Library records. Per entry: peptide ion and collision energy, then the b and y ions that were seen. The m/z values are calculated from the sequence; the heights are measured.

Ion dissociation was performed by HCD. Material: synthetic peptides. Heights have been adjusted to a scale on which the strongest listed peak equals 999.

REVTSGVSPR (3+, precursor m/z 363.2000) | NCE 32
175.119	839	y1
272.172	341	y2
286.151	391	b2
287.153	76	b5++
359.204	999	y3
385.219	328	b3
458.272	266	y4
486.267	93	b4
515.294	443	y5
573.299	53	b5
602.326	403	y6
630.321	492	b6

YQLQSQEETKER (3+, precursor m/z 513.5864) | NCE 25
175.119	15	y1
216.632	1	y3++
267.156	14	y4++
292.129	384	b2
304.162	9	y2
331.677	6	y5++
396.198	9	y6++
405.213	38	b3
432.257	7	y3
460.228	12	y7++
503.744	171	y8++
533.272	7	b4
533.304	15	y4
567.773	199	y9++
620.304	2	b5
624.315	999	y10++
662.347	14	y5
682.820	1	b11++
688.344	99	y11++
748.362	1	b6
791.389	13	y6
877.405	1	b7
919.448	5	y7
1006.480	34	y8
1134.539	2	y9

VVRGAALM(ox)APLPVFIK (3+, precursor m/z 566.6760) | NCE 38
147.113	187	y1
199.144	15	b2
204.136	17	y3++
260.197	112	y2
302.197	34	y5++
334.216	35	b7++
355.245	34	b3
407.265	337	y3
407.734	57	b8++
483.304	52	b5
506.334	20	y4
554.341	603	b6
603.386	700	y5
667.425	999	b7
716.471	76	y6
813.523	303	y7
884.560	95	y8
885.497	90	b9

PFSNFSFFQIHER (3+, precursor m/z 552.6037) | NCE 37
175.119	482	y1
221.114	179	y3++
245.128	294	b2
304.162	352	y2
332.160	171	b3
415.219	103	y6++
441.220	862	y3
446.203	233	b4
488.754	28	y7++
532.270	37	y8++
554.305	976	y4
593.272	192	b5
605.804	28	y9++
680.304	100	b6
682.363	819	y5
827.372	63	b7
829.432	999	y6
976.500	609	y7
1063.532	666	y8
1210.600	240	y9
1324.643	67	y10

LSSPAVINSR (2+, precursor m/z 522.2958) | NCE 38
175.119	120	y1
201.123	108	b2
262.151	60	y2
288.155	6	b3
294.677	9	y5++
376.194	232	y3
378.722	462	y7++
422.238	21	y8++
456.245	10	b5
489.278	730	y4
555.314	5	b6
588.346	999	y5
659.383	861	y6
756.436	794	y7
843.468	303	y8
930.500	287	y9

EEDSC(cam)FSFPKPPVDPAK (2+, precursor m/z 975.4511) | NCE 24
147.113	48	y1
218.150	16	y2
259.092	15	b2
315.203	999	y3
430.230	74	y4
621.182	49	b5
665.364	22	y12++
723.404	413	y7
745.379	56	y13++
768.250	48	b6
788.895	240	y14++
846.409	169	y15++
851.499	21	y8
855.283	75	b7
902.398	48	b16++
910.930	21	y16++
948.551	547	y9
1002.351	169	b8
1095.620	139	y10
1182.652	160	y11
1227.499	80	b10
1329.720	53	y12
1520.673	26	b13
1635.700	302	b14

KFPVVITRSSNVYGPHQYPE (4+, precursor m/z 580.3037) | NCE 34
148.060	136	y1
245.113	999	y2
276.171	322	b2
373.223	8	b3
408.177	16	y3
472.292	47	b4
558.332	25	b10++
571.360	30	b5
594.993	174	b16+++
615.354	384	b11++
637.679	250	b17+++
649.330	21	y17+++
664.888	236	b12++
673.294	22	y5
692.034	62	b18+++
774.930	53	b14++
827.368	64	y7
891.986	192	b16++
923.958	17	y16++
973.492	30	y17++
990.432	40	y8

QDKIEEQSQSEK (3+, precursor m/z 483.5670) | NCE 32
147.113	334	y1
243.140	23	b4++
276.155	152	y2
289.643	26	y5++
363.187	584	y3
372.182	108	b6++
372.188	108	b3
491.246	163	y4
578.278	999	y5
603.304	29	y10++
614.314	19	b5
660.818	63	y11++
706.337	219	y6
743.357	164	b6
835.379	151	y7
964.422	146	y8
1077.506	59	y9

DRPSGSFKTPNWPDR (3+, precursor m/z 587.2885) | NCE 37
175.119	551	y1
272.135	133	b2
290.146	54	y2
369.188	13	b3
387.199	432	y3
392.690	233	y6++
443.214	21	y7++
456.220	19	b4
488.746	210	b9++
513.242	59	b5
573.278	315	y4
600.274	224	b6
687.321	306	y5
687.333	306	b12++
744.865	16	y13++
747.342	332	b7
784.374	999	y6
875.437	245	b8
885.421	185	y7
976.485	39	b9
1013.516	26	y8

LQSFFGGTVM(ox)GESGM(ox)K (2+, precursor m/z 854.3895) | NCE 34
147.113	58	y1
242.150	999	b2
294.148	158	y2
329.182	438	b3
351.170	117	y3
435.688	12	y8++
438.202	295	y4
476.250	36	b4
514.723	9	y10++
567.244	66	y5
616.768	20	y12++
624.266	287	y6
690.302	38	y13++
771.301	192	y7
870.370	80	y8
971.417	41	y9
1028.439	74	y10
1085.460	258	y11
1141.535	11	b11
1232.529	110	y12
1379.597	34	y13
1466.629	48	y14

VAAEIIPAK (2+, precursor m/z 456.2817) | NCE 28
147.113	317	y1
171.113	698	b2
218.150	75	y2
242.150	149	b3
315.203	923	y3
371.229	155	y7++
428.287	179	y4
541.371	225	y5
670.413	245	y6
741.451	999	y7
765.451	67	b8
812.488	520	y8